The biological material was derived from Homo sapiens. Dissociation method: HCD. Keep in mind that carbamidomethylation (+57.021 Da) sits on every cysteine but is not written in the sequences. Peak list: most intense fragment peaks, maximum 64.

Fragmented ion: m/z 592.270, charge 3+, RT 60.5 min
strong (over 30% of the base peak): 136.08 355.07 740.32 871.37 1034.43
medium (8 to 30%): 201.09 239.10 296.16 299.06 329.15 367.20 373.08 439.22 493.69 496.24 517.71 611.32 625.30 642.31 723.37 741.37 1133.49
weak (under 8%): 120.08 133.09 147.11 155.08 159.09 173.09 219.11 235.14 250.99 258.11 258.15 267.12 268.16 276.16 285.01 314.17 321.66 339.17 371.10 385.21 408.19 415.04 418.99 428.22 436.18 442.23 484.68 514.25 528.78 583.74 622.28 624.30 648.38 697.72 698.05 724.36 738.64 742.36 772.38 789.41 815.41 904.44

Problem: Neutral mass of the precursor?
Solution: M = (m/z − 1.00728) × 3 = 1773.788 Da.

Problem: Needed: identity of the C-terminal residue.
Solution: K = lysine.

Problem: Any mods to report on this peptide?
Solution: No, nothing to report.

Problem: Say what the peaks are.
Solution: immonium Y = 136.08; y1 = 147.11; immonium W = 159.09; a2 = 173.09; b2 = 201.09; EQ internal = 258.11; y2-H2O = 258.15; y2 = 276.16; b3-H2O = 296.16; b3 = 314.17; AEQ internal = 329.15; b4-H2O = 367.20; b4 = 385.21; AEQV internal = 428.22; y6²⁺ = 436.18; y3 = 439.22; LAEQ internal = 442.23; b5-H2O = 496.24; b5 = 514.25; y7²⁺ = 517.71; y9-H2O²⁺ = 622.28; b6-H2O = 624.30; y4 = 625.30; b6 = 642.31; b7-H2O = 723.37; b7-NH3 = 724.36; y5 = 740.32; b7 = 741.37; y6 = 871.37; b8 = 904.44; y7 = 1034.43; y8 = 1133.49

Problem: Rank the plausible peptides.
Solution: {"EALAEQVYMDWYEK": "99%"}

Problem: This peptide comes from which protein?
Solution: U5 small nuclear ribonucleoprotein 200 kDa helicase (SNRNP200, O75643), residues 1383 to 1396.